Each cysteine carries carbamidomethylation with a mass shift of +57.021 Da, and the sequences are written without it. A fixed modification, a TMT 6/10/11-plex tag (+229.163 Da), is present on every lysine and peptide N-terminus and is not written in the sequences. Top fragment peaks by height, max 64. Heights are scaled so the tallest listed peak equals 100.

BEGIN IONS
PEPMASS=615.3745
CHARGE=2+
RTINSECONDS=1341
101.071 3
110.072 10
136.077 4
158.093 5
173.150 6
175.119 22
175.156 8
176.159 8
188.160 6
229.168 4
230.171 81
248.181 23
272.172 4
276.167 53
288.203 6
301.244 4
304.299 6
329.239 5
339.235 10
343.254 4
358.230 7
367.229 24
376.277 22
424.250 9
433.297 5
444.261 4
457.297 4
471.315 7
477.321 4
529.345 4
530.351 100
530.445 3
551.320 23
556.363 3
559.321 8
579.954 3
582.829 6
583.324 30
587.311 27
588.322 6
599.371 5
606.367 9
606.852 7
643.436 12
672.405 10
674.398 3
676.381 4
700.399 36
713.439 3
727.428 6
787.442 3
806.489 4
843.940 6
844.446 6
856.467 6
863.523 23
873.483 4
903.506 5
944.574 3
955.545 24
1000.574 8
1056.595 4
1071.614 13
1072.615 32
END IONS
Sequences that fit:
1. HGYIPGK, 0.99
Modifications: only the fixed ones
Intensity explained: 49%
Protein match: Coronin (Coro1c, A6J220)
Location: 392-398
Organism: Rattus norvegicus
Observed mass: 1228.734 Da
Residues whose order the peaks leave open: none
Peaks accounted for:
mz,ion
110.072,immonium H
136.077,immonium Y
230.171,intact tag
339.235,a1
367.229,b1
376.277,y1
424.250,b2
433.297,y2
530.351,y3
559.321,a3
587.311,b3
606.367,prec-H2O^2+
643.436,y4
672.405,a4
700.399,b4
806.489,y5
863.523,y6

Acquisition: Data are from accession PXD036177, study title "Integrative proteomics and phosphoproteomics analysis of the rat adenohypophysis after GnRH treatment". This sample is of Rattus norvegicus origin. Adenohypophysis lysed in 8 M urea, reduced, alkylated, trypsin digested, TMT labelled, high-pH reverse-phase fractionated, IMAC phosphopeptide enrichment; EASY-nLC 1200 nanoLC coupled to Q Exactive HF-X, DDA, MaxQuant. Sample details: material: adenohypophysis; multiplexed conditions: negative control and GnRH (gonadorelin) treated. The proteins were cleaved with trypsin. The data were collected using HCD fragmentation.